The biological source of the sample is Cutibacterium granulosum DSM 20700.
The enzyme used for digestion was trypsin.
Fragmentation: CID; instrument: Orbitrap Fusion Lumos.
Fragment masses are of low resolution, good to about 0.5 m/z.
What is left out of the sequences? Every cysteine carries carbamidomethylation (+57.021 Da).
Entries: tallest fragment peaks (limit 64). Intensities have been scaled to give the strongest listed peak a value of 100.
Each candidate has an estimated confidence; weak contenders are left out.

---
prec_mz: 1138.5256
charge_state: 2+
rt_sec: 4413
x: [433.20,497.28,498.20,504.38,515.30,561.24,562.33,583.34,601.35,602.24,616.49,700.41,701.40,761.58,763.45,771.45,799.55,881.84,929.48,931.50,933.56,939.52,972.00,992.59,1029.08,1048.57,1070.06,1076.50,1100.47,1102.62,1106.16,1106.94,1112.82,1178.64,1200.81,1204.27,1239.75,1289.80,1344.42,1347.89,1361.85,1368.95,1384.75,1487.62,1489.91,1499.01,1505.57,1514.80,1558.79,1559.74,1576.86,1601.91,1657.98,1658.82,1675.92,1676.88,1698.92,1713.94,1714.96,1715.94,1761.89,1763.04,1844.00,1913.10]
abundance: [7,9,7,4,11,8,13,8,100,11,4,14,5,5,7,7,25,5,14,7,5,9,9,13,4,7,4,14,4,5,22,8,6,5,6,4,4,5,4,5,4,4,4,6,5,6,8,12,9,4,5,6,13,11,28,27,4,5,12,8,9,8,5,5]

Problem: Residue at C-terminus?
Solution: Lysine (K).

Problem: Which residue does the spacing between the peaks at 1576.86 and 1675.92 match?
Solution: A residue mass of 99.07, that of valine (V), matches the observed gap of 99.06.

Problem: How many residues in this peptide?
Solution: Peptide length = 20 residues.

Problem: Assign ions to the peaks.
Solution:
601.35	y6
1675.92	b14
1676.88	b14 13C
700.41	y7
1076.50	y11
929.48	y10
992.59	y18^2+
602.24	y6 13C
1558.79	b13-H2O
583.34	y6-H2O
1505.57	b12
771.45	y8
433.20	y4
1487.62	b12-H2O
1844.00	b16
701.40	y7 13C
1576.86	b13
504.38	y5
1239.75	y12

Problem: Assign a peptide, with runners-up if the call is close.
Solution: {"EYPELFEEYFGTAVPAGDNK": "high"}